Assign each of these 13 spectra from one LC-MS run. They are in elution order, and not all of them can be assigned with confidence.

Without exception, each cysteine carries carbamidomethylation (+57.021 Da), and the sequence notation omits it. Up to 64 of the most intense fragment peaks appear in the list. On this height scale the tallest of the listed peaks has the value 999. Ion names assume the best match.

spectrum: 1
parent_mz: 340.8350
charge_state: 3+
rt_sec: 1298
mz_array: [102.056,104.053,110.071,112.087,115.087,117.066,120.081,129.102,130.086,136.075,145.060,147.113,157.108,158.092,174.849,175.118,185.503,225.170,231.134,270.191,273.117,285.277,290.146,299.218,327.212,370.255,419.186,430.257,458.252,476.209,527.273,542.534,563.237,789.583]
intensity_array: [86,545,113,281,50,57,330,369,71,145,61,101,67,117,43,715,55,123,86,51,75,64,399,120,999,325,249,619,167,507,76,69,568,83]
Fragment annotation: 175.118 (y1), 290.146 (y2), 419.186 (y3), 476.209 (y4), 563.237 (y5), 270.191 (b2), 327.212 (b3), 458.252 (b4), 157.108 (y1-H2O), 158.092 (y1-NH3), 273.117 (y2-NH3), 527.273 (b5-H2O), 299.218 (a3), 430.257 (a4), 117.066 (internal-SG-CO), 145.060 (internal-SG), 102.056 (imm. E), 104.053 (imm. M), 112.087 (imm. R-NH3)
Likeliest peptide: RLGMSGEDR
Reliability: 99%
Monoisotopic mass: 1019.4818 Da
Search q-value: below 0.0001
Source protein: Lipoprotein (HMPREF9195_00249, A0AA87NRG9)
Position in protein: 448-456

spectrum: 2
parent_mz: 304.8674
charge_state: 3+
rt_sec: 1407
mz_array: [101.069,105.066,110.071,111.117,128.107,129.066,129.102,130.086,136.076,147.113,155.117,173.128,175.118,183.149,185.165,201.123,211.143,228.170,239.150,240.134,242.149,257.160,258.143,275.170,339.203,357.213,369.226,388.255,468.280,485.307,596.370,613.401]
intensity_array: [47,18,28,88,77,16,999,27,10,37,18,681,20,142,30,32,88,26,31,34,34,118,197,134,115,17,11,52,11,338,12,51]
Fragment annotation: 147.113 (y1), 275.170 (y2), 388.255 (y3), 485.307 (y4), 613.401 (y5), 201.123 (b2), 129.102 (y1-H2O), 130.086 (y1-NH3), 257.160 (y2-H2O), 258.143 (y2-NH3), 468.280 (y4-NH3), 596.370 (y5-NH3), 173.128 (a2), 183.149 (internal-PI-CO), 211.143 (internal-PI), 228.170 (internal-VK), 242.149 (internal-IQ), 339.203 (internal-PIQ), 101.069 (imm. Q)
Likeliest peptide: SIVKPIQK
Reliability: 99%
Monoisotopic mass: 911.5804 Da
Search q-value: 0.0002
Source protein: Methyl-accepting chemotaxis protein (HMPREF9195_02195, A0AA87NPN1)
Position in protein: 317-324

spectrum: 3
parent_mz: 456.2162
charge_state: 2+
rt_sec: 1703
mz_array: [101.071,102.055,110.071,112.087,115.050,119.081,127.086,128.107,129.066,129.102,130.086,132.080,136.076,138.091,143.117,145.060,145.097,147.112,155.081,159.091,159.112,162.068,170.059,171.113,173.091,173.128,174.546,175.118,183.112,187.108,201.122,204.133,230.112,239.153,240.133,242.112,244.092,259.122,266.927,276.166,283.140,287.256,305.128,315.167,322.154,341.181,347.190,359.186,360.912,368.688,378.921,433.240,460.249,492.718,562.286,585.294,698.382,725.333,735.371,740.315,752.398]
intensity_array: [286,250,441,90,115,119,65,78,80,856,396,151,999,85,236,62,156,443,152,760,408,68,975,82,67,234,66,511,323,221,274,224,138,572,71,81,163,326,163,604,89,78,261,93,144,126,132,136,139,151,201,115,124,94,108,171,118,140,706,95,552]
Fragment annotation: 147.112 (y1), 204.133 (y2), 433.240 (y4), 562.286 (y5), 725.333 (y6), 129.102 (y1-H2O), 130.086 (y1-NH3), 187.108 (y2-NH3), 315.167 (y3-NH3), 322.154 (a2), 101.071 (imm. Q), 102.055 (imm. E), 136.076 (imm. Y), 159.091 (imm. W)
Likeliest peptide: WYETQGK
Reliability: 80%

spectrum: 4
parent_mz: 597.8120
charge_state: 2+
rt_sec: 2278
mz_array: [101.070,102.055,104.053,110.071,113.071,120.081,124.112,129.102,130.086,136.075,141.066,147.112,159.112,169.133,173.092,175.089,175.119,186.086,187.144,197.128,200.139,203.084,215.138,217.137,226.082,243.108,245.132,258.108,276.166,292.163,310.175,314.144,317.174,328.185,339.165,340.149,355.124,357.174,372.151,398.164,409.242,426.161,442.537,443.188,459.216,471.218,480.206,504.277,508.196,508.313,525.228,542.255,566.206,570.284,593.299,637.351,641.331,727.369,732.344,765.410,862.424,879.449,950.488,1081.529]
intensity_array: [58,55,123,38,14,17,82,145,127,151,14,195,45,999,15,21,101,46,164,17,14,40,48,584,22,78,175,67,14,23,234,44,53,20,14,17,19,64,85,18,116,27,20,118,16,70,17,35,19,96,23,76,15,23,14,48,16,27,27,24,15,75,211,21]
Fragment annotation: 147.112 (y1), 310.175 (y2), 409.242 (y3), 508.313 (y4), 637.351 (y5), 765.410 (y6), 879.449 (y7), 950.488 (y8), 1081.529 (y9), 245.132 (b2), 129.102 (y1-H2O), 130.086 (y1-NH3), 292.163 (y2-H2O), 862.424 (y7-NH3), 217.137 (a2), 175.089 (internal-MA-CO), 186.086 (internal-AN), 203.084 (internal-MA), 243.108 (internal-NQ), 258.108 (internal-QE), 314.144 (internal-ANQ), 328.185 (internal-EVV), 339.165 (internal-QEV-H2O), 357.174 (internal-QEV), 372.151 (internal-NQE), 443.188 (internal-ANQE), 471.218 (internal-NQEV), 101.070 (imm. Q), 102.055 (imm. E), 104.053 (imm. M), 136.075 (imm. Y)
Likeliest peptide: LMANQEVVYK
Reliability: 99%
Monoisotopic mass: 1193.6114 Da
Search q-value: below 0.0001
Source protein: Uncharacterized protein (HMPREF9195_01999, A0AA87TE66)
Position in protein: 301-310

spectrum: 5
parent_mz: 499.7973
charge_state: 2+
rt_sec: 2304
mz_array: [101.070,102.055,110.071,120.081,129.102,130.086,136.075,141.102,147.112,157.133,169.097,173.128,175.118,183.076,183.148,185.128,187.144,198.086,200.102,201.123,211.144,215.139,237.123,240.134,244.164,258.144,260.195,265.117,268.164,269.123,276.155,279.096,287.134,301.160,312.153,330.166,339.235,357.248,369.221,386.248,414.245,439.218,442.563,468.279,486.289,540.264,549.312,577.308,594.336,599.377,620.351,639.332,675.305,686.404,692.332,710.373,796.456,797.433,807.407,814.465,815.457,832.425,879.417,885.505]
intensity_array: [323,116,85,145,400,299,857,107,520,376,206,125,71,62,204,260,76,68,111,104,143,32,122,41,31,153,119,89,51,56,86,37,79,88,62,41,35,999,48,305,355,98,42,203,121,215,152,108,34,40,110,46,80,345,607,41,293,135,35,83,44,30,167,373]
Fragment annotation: 147.112 (y1), 260.195 (y2), 486.289 (y4), 686.404 (y6), 814.465 (y7), 185.128 (b2), 129.102 (y1-H2O), 130.086 (y1-NH3), 468.279 (y4-H2O), 796.456 (y7-H2O), 797.433 (y7-NH3), 157.133 (a2), 101.070 (imm. Q), 102.055 (imm. E)
Likeliest peptide: AIQISPEIK
Reliability: 70%
Other candidates: AIQISEPIK, 10%
The peaks leave doubt about the order of one residue pair.
Likely also present: RSGIYDPAVTYEK, 3+, precursor 500.26. Ions: 276.155 (y2), 301.160 (b3), 414.245 (b4), 439.218 (y3), 540.264 (y4), 577.308 (b5), 639.332 (y5), 692.332 (b6), 710.373 (y6)

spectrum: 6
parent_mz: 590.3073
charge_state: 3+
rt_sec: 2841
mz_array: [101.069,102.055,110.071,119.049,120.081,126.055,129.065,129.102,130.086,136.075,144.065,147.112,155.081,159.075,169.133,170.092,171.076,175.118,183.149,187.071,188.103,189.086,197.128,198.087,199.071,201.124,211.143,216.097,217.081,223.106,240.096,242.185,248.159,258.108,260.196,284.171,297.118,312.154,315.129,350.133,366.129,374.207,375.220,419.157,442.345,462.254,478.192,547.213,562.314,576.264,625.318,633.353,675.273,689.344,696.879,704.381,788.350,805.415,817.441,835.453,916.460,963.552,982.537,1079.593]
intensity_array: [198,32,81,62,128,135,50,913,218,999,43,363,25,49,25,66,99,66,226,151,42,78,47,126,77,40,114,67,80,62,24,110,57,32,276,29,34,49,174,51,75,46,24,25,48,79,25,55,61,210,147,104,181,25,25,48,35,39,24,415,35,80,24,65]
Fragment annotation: 147.112 (y1), 260.196 (y2), 375.220 (y3), 462.254 (y4), 625.318 (y5), 835.453 (y7), 963.552 (y8), 216.097 (b2), 129.102 (y1-H2O), 130.086 (y1-NH3), 242.185 (y2-H2O), 817.441 (y7-H2O), 198.087 (b2-H2O), 199.071 (b2-NH3), 419.157 (b4-NH3), 547.213 (b5-H2O), 675.273 (b6-H2O), 788.350 (b7-H2O), 101.069 (a1), 188.103 (a2), 159.075 (internal-GE-CO), 183.149 (internal-PI-CO), 187.071 (internal-GE), 211.143 (internal-PI), 240.096 (internal-EQ-H2O), 258.108 (internal-EQ), 297.118 (internal-GEQ-H2O), 315.129 (internal-GEQ), 350.133 (internal-YGE), 366.129 (internal-YSD), 374.207 (internal-PIY), 478.192 (internal-YGEQ), 576.264 (internal-PIYSD), 689.344 (internal-PIYSDI), 102.055 (imm. E), 136.075 (imm. Y)
Likeliest peptide: QSYGEQLKPIYSDIK
Reliability: 99%
Monoisotopic mass: 1767.9043 Da
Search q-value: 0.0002
Source protein: RNA polymerase sigma factor RpoD (rpoD, A0AA87NSL8)
Position in protein: 202-216

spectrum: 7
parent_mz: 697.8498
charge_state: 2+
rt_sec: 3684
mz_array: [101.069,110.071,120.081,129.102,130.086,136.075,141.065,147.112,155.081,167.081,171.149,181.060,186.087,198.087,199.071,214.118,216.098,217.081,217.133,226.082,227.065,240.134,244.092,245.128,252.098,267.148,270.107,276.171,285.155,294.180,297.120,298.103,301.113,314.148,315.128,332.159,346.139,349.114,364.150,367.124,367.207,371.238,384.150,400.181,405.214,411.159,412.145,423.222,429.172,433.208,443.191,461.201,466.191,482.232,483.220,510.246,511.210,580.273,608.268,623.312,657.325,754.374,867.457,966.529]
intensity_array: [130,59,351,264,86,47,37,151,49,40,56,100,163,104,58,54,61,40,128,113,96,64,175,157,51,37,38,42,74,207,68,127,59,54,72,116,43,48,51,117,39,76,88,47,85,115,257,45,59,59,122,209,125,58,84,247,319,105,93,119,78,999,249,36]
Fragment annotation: 147.112 (y1), 294.180 (y2), 423.222 (y3), 657.325 (y5), 754.374 (y6), 867.457 (y7), 966.529 (y8), 244.092 (b2), 315.128 (b3), 429.172 (b4), 129.102 (y1-H2O), 130.086 (y1-NH3), 276.171 (y2-H2O), 405.214 (y3-H2O), 226.082 (b2-H2O), 227.065 (b2-NH3), 297.120 (b3-H2O), 298.103 (b3-NH3), 411.159 (b4-H2O), 412.145 (b4-NH3), 511.210 (b5-NH3), 623.312 (b6-H2O), 216.098 (a2), 186.087 (internal-AN), 199.071 (internal-SE-H2O), 214.118 (internal-NV), 217.081 (internal-SE), 217.133 (internal-PF-CO), 245.128 (internal-PF), 285.155 (internal-ANV), 301.113 (internal-DAN), 314.148 (internal-PFS-H2O), 332.159 (internal-PFS), 346.139 (internal-FSE-H2O), 364.150 (internal-FSE), 400.181 (internal-DANV), 461.201 (internal-PFSE), 608.268 (internal-PFSEF), 120.081 (imm. F)
Likeliest peptide: QDANVIPFSEFK
Reliability: 99%
Monoisotopic mass: 1393.6878 Da
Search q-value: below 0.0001
Source protein: ATP-dependent zinc metalloprotease FtsH (ftsH, A0AA87TEG4)
Position in protein: 65-76

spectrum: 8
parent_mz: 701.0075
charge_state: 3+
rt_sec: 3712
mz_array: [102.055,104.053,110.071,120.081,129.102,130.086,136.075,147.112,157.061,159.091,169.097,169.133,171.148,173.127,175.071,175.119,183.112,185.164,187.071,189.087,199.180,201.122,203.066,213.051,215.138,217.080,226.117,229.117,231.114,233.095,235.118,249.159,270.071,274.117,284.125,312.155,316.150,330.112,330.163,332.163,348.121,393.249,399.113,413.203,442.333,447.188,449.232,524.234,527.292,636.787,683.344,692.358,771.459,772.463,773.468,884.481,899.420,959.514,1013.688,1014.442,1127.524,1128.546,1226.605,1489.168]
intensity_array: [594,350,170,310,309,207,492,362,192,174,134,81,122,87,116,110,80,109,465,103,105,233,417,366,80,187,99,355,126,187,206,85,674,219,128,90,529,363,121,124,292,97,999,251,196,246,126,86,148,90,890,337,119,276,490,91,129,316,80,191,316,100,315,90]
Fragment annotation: 147.112 (y1), 449.232 (y4), 683.344 (y6), 899.420 (y8), 1014.442 (y9), 1127.524 (y10), 1226.605 (y11), 203.066 (b2), 316.150 (b3), 129.102 (y1-H2O), 130.086 (y1-NH3), 175.071 (a2), 312.155 (internal-LDT-H2O), 330.112 (internal-DTM-H2O), 330.163 (internal-LDT), 332.163 (internal-TMV), 348.121 (internal-DTM), 447.188 (internal-DTMV), 102.055 (imm. E), 104.053 (imm. M), 110.071 (imm. H)
Likeliest peptide: SDLLDTMVVIDSEPHTNSK
Reliability: 99%
Monoisotopic mass: 2100.0045 Da
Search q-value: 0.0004
Source protein: DNA translocase ftsK (HMPREF9195_00647, A0AA87TFU3)
Position in protein: 483-501

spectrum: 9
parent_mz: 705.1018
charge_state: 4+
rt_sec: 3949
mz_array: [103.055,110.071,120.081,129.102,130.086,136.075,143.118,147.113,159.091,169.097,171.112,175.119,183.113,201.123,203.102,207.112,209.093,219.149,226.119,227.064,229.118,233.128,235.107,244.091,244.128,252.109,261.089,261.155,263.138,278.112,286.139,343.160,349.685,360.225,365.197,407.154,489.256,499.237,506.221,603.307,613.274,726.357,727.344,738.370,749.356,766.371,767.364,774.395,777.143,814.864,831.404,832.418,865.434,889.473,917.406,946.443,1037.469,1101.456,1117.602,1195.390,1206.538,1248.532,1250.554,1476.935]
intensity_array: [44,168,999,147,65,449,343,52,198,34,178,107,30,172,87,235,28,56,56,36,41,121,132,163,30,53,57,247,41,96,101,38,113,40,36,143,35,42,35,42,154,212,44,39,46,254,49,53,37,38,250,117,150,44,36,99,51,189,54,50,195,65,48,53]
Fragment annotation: 175.119 (y1), 207.112 (y3^2), 774.395 (y6), 831.404 (y7), 946.443 (y8), 1206.538 (y10), 171.112 (b2), 286.139 (b3), 143.118 (a2), 110.071 (imm. H), 136.075 (imm. Y)
Likeliest peptide: GIDIEGITHVVNYSIPYDGPTYTHR
Reliability: 90%
Monoisotopic mass: 2816.3770 Da
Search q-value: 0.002
Source protein: RNA helicase (HMPREF9195_00516, A0AA87NNH3)
Position in protein: 305-329
Likely also present: M[Oxidation]TIHNLMEDFVYNEVNK, 3+, precursor 705.00. Ions: 147.113 (y1), 261.155 (y2), 360.225 (y3), 603.307 (y5), 613.274 (b5), 726.357 (b6), 766.371 (y6), 865.434 (y7), 1248.532 (b10)

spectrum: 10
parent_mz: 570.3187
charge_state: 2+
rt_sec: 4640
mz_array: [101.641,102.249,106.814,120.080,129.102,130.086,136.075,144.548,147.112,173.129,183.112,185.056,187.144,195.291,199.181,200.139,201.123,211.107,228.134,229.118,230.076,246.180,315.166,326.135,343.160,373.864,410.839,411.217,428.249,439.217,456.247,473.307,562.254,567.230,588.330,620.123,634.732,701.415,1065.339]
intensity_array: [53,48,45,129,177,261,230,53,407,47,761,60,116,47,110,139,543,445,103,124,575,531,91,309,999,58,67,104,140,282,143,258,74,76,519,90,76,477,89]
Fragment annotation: 147.112 (y1), 246.180 (y2), 473.307 (y4), 588.330 (y5), 701.415 (y6), 211.107 (b2), 326.135 (b3), 439.217 (b4), 129.102 (y1-H2O), 130.086 (y1-NH3), 183.112 (a2), 200.139 (internal-NI-CO), 201.123 (internal-DL-CO), 228.134 (internal-NI), 229.118 (internal-DL), 230.076 (internal-DN), 343.160 (internal-IDN), 456.247 (internal-LIDN)
Likeliest peptide: [Gln->pyro-Glu]-QVDLIDNIVK
Reliability: 99%
Monoisotopic mass: 1138.6234 Da
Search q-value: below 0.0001
Source protein: Asparagine synthetase domain-containing protein (HMPREF9195_00274, A0AA87TFI8)
Position in protein: 210-219

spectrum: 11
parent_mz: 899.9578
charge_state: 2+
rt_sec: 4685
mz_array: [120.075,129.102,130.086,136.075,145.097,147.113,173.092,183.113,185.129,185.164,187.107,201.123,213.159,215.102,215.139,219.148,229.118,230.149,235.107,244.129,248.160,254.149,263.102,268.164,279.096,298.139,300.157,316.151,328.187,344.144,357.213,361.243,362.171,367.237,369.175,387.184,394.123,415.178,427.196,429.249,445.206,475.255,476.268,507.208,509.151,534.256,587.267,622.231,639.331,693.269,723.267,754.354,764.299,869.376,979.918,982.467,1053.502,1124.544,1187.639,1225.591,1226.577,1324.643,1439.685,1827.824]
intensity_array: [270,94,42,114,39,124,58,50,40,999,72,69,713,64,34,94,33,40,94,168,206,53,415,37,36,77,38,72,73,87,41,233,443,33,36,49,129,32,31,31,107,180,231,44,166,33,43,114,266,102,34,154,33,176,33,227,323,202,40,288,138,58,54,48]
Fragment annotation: 147.113 (y1), 248.160 (y2), 361.243 (y3), 476.268 (y4), 639.331 (y5), 754.354 (y6), 869.376 (y7), 982.467 (y8), 1053.502 (y9), 1124.544 (y10), 1225.591 (y11), 1324.643 (y12), 1439.685 (y13), 213.159 (b2), 475.255 (b4), 129.102 (y1-H2O), 130.086 (y1-NH3), 230.149 (y2-H2O), 185.164 (a2), 145.097 (internal-TA-CO), 173.092 (internal-TA), 183.113 (internal-VT-H2O), 185.129 (internal-AL), 187.107 (internal-DV-CO), 201.123 (internal-VT), 215.102 (internal-DV), 215.139 (internal-LT), 229.118 (internal-LD), 235.107 (internal-FD-CO), 244.129 (internal-TAA), 263.102 (internal-FD), 279.096 (internal-DY), 298.139 (internal-DVT-H2O), 300.157 (internal-ALD), 316.151 (internal-DVT), 344.144 (internal-LDD), 357.213 (internal-TAAL), 362.171 (internal-VFD), 387.184 (internal-DVTA), 394.123 (internal-DDY), 415.178 (internal-ALDD), 507.208 (internal-LDDY), 509.151 (internal-DDYD), 136.075 (imm. Y)
Likeliest peptide: LVFDVTAALDDYDLTK
Reliability: 99%
Monoisotopic mass: 1797.9036 Da
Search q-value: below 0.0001
Source protein: Isoleucine--tRNA ligase (ileS, A0AA87NP28)
Position in protein: 746-761

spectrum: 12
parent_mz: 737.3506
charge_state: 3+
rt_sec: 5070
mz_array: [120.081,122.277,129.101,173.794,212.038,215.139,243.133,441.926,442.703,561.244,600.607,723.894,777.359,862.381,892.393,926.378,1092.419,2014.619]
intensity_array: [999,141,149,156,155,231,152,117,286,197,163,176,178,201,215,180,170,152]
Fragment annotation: no assignments
Likeliest peptide: unidentified

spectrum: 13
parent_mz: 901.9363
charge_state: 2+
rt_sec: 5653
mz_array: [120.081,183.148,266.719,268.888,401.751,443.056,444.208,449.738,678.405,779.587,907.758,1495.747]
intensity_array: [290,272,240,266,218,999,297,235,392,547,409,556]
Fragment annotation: no assignments
Likeliest peptide: unassigned

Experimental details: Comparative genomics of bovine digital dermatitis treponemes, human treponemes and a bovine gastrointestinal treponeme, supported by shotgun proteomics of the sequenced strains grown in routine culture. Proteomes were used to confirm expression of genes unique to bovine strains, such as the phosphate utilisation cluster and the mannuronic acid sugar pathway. Cleavage enzyme: trypsin. Acquisition was done on Q Exactive.